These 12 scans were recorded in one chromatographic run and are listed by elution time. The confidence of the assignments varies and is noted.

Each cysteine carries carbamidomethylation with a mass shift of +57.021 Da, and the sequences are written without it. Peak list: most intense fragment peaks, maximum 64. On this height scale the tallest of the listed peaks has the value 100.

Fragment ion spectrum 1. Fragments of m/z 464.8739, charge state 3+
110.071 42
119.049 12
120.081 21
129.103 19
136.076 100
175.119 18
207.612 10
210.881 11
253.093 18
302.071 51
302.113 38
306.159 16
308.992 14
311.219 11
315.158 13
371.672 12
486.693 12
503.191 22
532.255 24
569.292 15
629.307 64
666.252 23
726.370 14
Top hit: HDSYYPPPEMR at M+1
Match probability: 0.99
Alternative assignments: none
Fragment annotation: 110.071 [Imm-H] | 136.076 [Imm-Y] | 175.119 [y1] | 253.093 [b2] | 306.159 [y2] | 315.158 [y5 2+] | 503.191 [b4] | 532.255 [y4] | 629.307 [y5] | 666.252 [b5]

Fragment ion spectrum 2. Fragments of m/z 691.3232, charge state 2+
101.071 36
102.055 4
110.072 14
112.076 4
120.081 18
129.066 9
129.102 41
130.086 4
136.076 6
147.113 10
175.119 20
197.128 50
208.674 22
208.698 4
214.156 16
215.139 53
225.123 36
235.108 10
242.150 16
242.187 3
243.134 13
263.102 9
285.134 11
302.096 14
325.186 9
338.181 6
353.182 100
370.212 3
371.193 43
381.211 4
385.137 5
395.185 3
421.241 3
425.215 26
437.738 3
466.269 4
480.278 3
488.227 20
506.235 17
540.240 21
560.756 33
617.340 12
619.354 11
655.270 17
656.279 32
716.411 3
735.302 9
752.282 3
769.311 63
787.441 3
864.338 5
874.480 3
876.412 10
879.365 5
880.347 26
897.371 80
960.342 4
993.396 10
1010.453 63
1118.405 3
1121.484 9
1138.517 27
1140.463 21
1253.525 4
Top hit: EIQIQNDDSYR at M+1
Match probability: 0.99
Alternative assignments: none
Fragment annotation: 101.071 [Imm-Q] | 102.055 [a1] | 136.076 [Imm-Y] | 175.119 [y1] | 214.156 [IQ-CO internal] | 215.139 [a2] | 225.123 [b2-H2O] | 242.150 [IQ internal] | 243.134 [b2] | 338.181 [y2] | 353.182 [b3-H2O] | 370.212 [QIQ internal] | 371.193 [b3] | 425.215 [y3] | 466.269 [b4-H2O] | 540.240 [y4] | 560.756 [y9-H2O 2+] | 655.270 [y5] | 656.279 [y5 M+1] | 752.282 [y6-NH3] | 769.311 [y6] | 879.365 [y7-H2O] | 880.347 [y7-NH3] | 897.371 [y7] | 1010.453 [y8] | 1121.484 [y9-NH3] | 1138.517 [y9]

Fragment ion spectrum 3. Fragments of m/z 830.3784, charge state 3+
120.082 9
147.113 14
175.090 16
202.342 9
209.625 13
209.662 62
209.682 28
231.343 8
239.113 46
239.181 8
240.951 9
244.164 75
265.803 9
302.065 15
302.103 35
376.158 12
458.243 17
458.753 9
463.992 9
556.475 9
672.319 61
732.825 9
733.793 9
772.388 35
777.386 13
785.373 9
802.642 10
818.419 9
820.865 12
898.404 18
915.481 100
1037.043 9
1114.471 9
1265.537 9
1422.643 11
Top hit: AMTDAHSLASETDDQPSTLGTDPK at M+1
Match probability: 0.90
Alternative assignments: none
Fragment annotation: 147.113 [y1] | 175.090 [a2] | 244.164 [y2] | 458.243 [y9 2+] | 818.419 [y8] | 898.404 [b9] | 915.481 [y9] | 1114.471 [b11]

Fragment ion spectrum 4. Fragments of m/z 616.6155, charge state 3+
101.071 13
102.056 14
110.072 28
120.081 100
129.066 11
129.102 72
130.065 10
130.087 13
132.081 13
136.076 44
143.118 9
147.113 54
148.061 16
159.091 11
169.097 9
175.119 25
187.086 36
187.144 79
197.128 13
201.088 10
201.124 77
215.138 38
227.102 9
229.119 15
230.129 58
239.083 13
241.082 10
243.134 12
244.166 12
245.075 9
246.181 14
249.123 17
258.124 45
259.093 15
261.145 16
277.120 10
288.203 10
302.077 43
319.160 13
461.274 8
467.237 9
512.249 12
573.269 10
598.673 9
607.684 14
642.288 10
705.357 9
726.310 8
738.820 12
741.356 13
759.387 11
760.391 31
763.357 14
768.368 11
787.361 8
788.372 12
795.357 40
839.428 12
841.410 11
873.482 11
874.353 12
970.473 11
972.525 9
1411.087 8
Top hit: AWLDSEHDTSPM[+15.9949]TNVK at M+1
Match probability: 0.90
Alternative assignments: none
Fragment annotation: 102.056 [Imm-E] | 110.072 [Imm-H] | 129.102 [y1-H2O] | 130.087 [y1-NH3] | 147.113 [y1] | 159.091 [Imm-W] | 230.129 [a2] | 246.181 [y2] | 258.124 [b2] | 461.274 [y4] | 573.269 [b5] | 705.357 [y6] | 738.820 [y13 2+] | 763.357 [y14-CH4SO 2+] | 795.357 [y14 2+]

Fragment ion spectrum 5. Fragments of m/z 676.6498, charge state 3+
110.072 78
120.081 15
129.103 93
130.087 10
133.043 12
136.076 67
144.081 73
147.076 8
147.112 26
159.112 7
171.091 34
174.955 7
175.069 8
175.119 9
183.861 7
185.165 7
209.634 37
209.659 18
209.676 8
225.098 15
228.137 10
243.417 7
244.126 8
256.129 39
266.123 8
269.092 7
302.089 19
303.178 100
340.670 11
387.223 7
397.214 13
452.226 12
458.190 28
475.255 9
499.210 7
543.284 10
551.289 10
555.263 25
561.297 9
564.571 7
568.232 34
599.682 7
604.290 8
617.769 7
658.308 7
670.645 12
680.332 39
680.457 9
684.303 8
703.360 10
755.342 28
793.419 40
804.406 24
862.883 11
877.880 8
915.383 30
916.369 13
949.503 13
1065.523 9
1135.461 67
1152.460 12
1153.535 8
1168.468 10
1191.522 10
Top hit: HSNIVELVGYCAEHDQR at M+1
Match probability: 0.99
Alternative assignments: none
Fragment annotation: 110.072 [Imm-H] | 133.043 [Imm-C(cam)] | 136.076 [Imm-Y] | 175.119 [y1] | 225.098 [b2] | 303.178 [y2] | 340.670 [b6 2+] | 397.214 [b7 2+] | 452.226 [b4] | 458.190 [y7 2+] | 475.255 [b9 2+] | 551.289 [b5] | 555.263 [y4] | 568.232 [y9 2+] | 617.769 [y10 2+] | 670.645 [precursor-NH3 3+] | 680.332 [b6] | 684.303 [y5] | 755.342 [y6] | 793.419 [b7] | 862.883 [b15 2+] | 915.383 [y7] | 949.503 [b9] | 1135.461 [y9]

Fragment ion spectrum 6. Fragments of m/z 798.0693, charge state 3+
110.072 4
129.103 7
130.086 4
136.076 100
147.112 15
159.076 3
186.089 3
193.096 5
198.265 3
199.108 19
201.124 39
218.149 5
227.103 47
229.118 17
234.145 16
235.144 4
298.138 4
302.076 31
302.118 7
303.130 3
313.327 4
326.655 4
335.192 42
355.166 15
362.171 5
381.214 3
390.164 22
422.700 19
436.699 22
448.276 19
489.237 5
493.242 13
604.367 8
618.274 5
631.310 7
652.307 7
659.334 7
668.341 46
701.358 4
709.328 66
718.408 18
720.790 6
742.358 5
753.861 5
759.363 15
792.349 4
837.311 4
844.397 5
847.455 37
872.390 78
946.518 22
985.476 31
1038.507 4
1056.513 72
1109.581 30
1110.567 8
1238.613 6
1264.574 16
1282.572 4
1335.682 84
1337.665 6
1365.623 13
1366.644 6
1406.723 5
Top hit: HVEGTQGYLAPEYVENGVITSK at M+1
Match probability: 0.99
Alternative assignments: none
Fragment annotation: 110.072 [Imm-H] | 129.103 [y1-H2O] | 130.086 [y1-NH3] | 136.076 [Imm-Y] | 147.112 [y1] | 159.076 [GT internal] | 186.089 [QG internal] | 199.108 [PE-CO internal] | 201.124 [VE-CO internal] | 227.103 [PE internal] | 229.118 [VE internal] | 234.145 [y2] | 298.138 [APE internal] | 326.655 [b6 2+] | 335.192 [y3] | 355.166 [b7 2+] | 390.164 [PEY internal] | 436.699 [b8 2+] | 448.276 [y4] | 489.237 [PEYV internal] | 493.242 [b9 2+] | 604.367 [y6] | 618.274 [PEYVE internal] | 652.307 [b6] | 659.334 [y12-H2O 2+] | 668.341 [y12 2+] | 709.328 [b7] | 718.408 [y7] | 844.397 [a8] | 847.455 [y8] | 872.390 [b8] | 946.518 [y9] | 985.476 [b9] | 1038.507 [b10-H2O] | 1056.513 [b10] | 1109.581 [y10] | 1238.613 [y11] | 1335.682 [y12] | 1406.723 [y13]

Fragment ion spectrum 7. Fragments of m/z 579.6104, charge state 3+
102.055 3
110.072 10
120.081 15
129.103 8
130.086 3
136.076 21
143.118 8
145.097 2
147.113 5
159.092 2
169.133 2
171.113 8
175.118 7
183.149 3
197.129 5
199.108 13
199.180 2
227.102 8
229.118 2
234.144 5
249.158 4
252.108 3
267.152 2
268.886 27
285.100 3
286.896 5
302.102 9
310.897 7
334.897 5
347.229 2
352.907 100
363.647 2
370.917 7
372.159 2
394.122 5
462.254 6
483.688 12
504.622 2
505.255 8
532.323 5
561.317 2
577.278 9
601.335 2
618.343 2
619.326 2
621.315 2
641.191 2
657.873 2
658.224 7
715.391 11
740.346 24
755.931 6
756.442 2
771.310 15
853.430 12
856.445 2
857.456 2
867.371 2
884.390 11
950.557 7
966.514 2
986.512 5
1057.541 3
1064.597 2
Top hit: DNGM[+15.9949]H[+15.9949]ALIIYDDLSK
Match probability: 0.70
Alternative assignments: none
Fragment annotation: 110.072 [Imm-H] | 129.103 [y1-H2O] | 130.086 [y1-NH3] | 136.076 [Imm-Y] | 147.113 [y1] | 234.144 [y2] | 347.229 [y3] | 394.122 [YDD internal] | 462.254 [y4] | 577.278 [y5] | 658.224 [b6] | 740.346 [y6] | 771.310 [b7] | 853.430 [y7] | 867.371 [b8-NH3] | 884.390 [b8] | 966.514 [y8]

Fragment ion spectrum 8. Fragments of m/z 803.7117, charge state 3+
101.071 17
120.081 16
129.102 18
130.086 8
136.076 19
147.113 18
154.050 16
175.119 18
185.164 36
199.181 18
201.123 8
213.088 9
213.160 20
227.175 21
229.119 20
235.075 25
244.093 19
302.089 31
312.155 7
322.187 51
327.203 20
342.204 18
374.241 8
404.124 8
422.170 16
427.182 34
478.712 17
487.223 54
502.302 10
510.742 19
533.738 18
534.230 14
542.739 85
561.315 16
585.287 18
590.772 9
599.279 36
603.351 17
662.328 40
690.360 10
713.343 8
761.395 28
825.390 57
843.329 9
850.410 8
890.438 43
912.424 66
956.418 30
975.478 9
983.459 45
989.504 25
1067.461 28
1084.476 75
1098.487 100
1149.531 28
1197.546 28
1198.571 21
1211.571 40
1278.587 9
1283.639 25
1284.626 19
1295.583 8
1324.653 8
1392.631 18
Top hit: SM[+15.9949]EDLHNLQILDASYCQNLK at M+1
Match probability: 0.99
Alternative assignments: none
Fragment annotation: 101.071 [Imm-Q] | 129.102 [y1-H2O] | 130.086 [y1-NH3] | 136.076 [Imm-Y] | 147.113 [y1] | 199.181 [IL-CO internal] | 201.123 [DL-CO internal] | 227.175 [IL internal] | 229.119 [DL internal] | 235.075 [b2] | 342.204 [ILD internal] | 374.241 [y3] | 422.170 [b7 2+] | 478.712 [b8 2+] | 502.302 [y4] | 533.738 [b9-H2O 2+] | 534.230 [b9-NH3 2+] | 542.739 [b9 2+] | 590.772 [b10-NH3 2+] | 599.279 [b10 2+] | 662.328 [y5] | 713.343 [b12 2+] | 825.390 [y6] | 843.329 [b7] | 912.424 [y7] | 956.418 [b8] | 983.459 [y8] | 1067.461 [b9-NH3] | 1084.476 [b9] | 1098.487 [y9] | 1197.546 [b10] | 1211.571 [y10] | 1324.653 [y11]

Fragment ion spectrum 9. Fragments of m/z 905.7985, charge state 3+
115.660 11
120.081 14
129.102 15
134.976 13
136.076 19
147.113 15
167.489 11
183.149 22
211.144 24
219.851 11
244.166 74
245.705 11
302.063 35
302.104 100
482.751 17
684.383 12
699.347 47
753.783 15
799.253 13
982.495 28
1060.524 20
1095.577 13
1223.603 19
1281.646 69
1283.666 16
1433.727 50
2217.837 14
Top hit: HSPITYPSVLGEPLYGEDLAMSIPK at M+1
Match probability: 0.90
Alternative assignments: none
Fragment annotation: 129.102 [y1-H2O] | 136.076 [Imm-Y] | 147.113 [y1] | 183.149 [PI-CO internal] | 211.144 [PI internal] | 244.166 [y2] | 482.751 [b9-H2O 2+] | 699.347 [b6] | 982.495 [b9] | 1060.524 [y10] | 1095.577 [b10] | 1223.603 [y11] | 1281.646 [b12] | 1433.727 [y13]

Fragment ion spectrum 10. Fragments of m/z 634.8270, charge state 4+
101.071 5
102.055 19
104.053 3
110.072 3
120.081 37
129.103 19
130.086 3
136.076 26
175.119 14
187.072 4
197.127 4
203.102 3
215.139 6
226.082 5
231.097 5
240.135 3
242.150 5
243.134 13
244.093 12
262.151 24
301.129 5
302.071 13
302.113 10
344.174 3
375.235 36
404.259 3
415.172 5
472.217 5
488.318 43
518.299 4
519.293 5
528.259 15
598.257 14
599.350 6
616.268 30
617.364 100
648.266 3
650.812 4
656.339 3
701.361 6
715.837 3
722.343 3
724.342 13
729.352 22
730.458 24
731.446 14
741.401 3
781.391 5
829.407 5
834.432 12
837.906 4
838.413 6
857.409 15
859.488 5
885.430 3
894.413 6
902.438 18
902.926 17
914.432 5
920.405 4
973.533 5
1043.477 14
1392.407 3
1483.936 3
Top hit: RADEGSLQGEKEFLNEIELLSR at M+3
Match probability: 0.98
Alternative assignments: none
Fragment annotation: 101.071 [Imm-Q] | 102.055 [Imm-E] | 120.081 [Imm-F] | 175.119 [y1] | 187.072 [AD internal] | 215.139 [EI-CO internal] | 226.082 [NE-H2O internal] | 242.150 [LQ internal] | 243.134 [EI internal] | 244.093 [NE internal] | 262.151 [y2] | 375.235 [y3] | 472.217 [b4] | 488.318 [y4] | 518.299 [KEFL internal] | 598.257 [b6-H2O] | 599.350 [y5-H2O] | 616.268 [b6] | 617.364 [y5] | 650.812 [b12 2+] | 701.361 [a7] | 715.837 [b13-NH3 2+] | 724.342 [b13 2+] | 729.352 [b7] | 837.906 [b15 2+] | 838.413 [b15 2+ M+1] | 857.409 [b8] | 859.488 [y7] | 902.438 [b16 2+] | 914.432 [b9] | 973.533 [y8] | 1043.477 [b10]

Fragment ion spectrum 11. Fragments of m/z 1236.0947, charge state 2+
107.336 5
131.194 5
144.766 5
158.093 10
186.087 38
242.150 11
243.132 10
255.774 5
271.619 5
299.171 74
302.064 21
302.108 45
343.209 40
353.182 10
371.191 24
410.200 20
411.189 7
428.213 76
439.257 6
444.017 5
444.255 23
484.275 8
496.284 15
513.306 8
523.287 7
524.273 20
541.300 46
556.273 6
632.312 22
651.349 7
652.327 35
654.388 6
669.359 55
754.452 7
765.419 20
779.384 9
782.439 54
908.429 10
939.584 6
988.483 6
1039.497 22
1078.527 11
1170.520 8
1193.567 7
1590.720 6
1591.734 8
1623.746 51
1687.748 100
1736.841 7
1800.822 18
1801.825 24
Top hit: NAIELQLPSYM[+15.9949]DGLEFGMTPAR at M+2
Match probability: 0.99
Alternative assignments: none
Fragment annotation: 158.093 [a2] | 186.087 [b2] | 242.150 [LQ internal] | 243.132 [IE internal] | 299.171 [b3] | 343.209 [y3] | 353.182 [ELQ-H2O internal] | 371.191 [ELQ internal] | 410.200 [b4-H2O] | 411.189 [b4-NH3] | 428.213 [b4] | 444.255 [y4] | 484.275 [IELQ internal] | 513.306 [a5] | 523.287 [b5-H2O] | 524.273 [b5-NH3] | 541.300 [b5] | 632.312 [y6] | 651.349 [b6-H2O] | 652.327 [b6-NH3] | 669.359 [b6] | 765.419 [b7-NH3] | 779.384 [y7] | 782.439 [b7] | 908.429 [y8] | 1078.527 [y10] | 1193.567 [y11] | 1623.746 [y15-CH4SO] | 1687.748 [y15] | 1800.822 [y16] | 1801.825 [y16 M+1]

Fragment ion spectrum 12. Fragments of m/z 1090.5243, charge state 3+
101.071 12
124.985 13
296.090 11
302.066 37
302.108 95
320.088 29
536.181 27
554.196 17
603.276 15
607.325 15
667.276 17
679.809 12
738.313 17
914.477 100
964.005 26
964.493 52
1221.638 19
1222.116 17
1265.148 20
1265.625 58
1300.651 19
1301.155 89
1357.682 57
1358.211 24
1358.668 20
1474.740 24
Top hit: DGM[+15.9949]SFLASCQN[+0.9840]LVPRPWVIDDLENFQAK at M+2
Match probability: 0.70
Alternative assignments: DGM[+15.9949]SFLASCQ[+0.9840]NLVPRPWVIDDLENFQAK at M+2 - 0.20
Fragment annotation (best match): 101.071 [Imm-Q] | 320.088 [b3] | 536.181 [b5-H2O] | 554.196 [b5] | 603.276 [b6-CH4SO] | 607.325 [y5] | 667.276 [b6] | 738.313 [b7] | 914.477 [y15 2+] | 964.005 [y16 2+] | 1222.116 [y20 2+] | 1265.625 [y21 2+] | 1301.155 [y22 2+] | 1357.682 [y23 2+] | 1474.740 [y25 2+]

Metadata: Taxonomy: Arabidopsis thaliana. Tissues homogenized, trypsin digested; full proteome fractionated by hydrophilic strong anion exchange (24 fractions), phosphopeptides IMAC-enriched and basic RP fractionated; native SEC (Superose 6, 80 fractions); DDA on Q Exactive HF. Enzyme used for proteolysis: trypsin. Mass spectrometer: Q Exactive HF. Fragmentation method: HCD.